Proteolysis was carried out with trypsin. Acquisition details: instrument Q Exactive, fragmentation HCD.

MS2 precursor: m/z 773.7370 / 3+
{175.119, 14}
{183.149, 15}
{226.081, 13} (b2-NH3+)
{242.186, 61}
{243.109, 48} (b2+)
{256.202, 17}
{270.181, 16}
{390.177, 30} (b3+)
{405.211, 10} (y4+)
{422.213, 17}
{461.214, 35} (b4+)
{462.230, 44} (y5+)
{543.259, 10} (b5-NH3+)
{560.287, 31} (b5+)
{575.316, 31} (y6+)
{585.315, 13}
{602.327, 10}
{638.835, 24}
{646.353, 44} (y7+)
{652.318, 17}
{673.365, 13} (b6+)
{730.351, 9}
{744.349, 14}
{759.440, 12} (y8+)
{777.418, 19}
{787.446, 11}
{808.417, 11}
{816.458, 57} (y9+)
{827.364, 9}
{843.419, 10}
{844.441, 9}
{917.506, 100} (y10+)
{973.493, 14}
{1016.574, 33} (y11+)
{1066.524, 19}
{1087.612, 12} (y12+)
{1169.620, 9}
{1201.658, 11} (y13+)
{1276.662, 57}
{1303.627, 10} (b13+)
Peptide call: NQFAVLTN(+0.98)GTANAVTGIALGGSNK [probable, 90%]
PTMs: deamidation on N8
Chemical formula: C99H163N29O35
Calculated mass: 2318.1866 Da
Share of listed intensity explained: 58%
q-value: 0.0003
Neutral mass: 2318.189 Da
Residues whose order the peaks leave open: N1-Q2, T7-A11, G21-K24